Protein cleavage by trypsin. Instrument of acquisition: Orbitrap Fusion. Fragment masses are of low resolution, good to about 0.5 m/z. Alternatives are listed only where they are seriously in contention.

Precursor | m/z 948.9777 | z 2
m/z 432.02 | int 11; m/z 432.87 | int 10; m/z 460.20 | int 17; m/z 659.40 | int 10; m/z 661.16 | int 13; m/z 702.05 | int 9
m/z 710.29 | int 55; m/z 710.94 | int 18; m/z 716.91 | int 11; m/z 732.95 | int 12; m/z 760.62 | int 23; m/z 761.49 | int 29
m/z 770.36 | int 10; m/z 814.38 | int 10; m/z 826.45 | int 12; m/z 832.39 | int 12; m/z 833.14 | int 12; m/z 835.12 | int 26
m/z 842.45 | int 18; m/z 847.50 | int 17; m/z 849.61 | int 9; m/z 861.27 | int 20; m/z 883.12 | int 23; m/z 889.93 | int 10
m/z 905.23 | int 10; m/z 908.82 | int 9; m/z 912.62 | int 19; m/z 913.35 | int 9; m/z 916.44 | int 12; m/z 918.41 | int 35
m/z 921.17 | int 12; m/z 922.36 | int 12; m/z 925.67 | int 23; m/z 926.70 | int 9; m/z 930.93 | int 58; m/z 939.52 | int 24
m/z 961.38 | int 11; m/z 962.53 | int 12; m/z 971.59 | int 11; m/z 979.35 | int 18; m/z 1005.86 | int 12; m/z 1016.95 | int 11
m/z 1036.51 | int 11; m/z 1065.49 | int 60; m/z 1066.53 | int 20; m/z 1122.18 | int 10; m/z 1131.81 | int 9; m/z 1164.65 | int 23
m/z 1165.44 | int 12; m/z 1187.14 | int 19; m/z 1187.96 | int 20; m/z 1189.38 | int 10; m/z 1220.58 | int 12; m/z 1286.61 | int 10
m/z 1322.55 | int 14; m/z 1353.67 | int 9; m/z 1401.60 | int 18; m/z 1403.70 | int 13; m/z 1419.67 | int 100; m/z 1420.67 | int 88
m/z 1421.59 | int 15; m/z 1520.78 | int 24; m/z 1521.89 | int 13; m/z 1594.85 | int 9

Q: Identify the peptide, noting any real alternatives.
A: GGVYTPGTVFGTTDLQQR
How sure: 99%

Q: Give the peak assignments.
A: 659.40 -> y5, 861.27 -> y7, 918.41 -> y8, 1065.49 -> y9, 1164.65 -> y10, 1322.55 -> y12, 1419.67 -> y13, 710.29 -> y13²⁺, 1520.78 -> y14, 842.45 -> y15²⁺, 832.39 -> b9, 979.35 -> b10, 1036.51 -> b11, 1353.67 -> b14, 1594.85 -> b16, 460.20 -> b5-H2O, 814.38 -> b9-H2O, 961.38 -> b10-H2O, 1220.58 -> b13-H2O, 1066.53 -> y9 13C, 1420.67 -> y13 13C, 1521.89 -> y14 13C

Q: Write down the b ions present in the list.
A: b9, b10, b11, b14 and b16.

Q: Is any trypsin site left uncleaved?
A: No.

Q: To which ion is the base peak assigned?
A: The signal at m/z 1419.67 corresponds to y13, namely the last 13 residues (PGTVFGTTDLQQR), charge 1+.

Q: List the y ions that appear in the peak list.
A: y5, y7, y8, y9, y10, y12, y13, y14 and y15.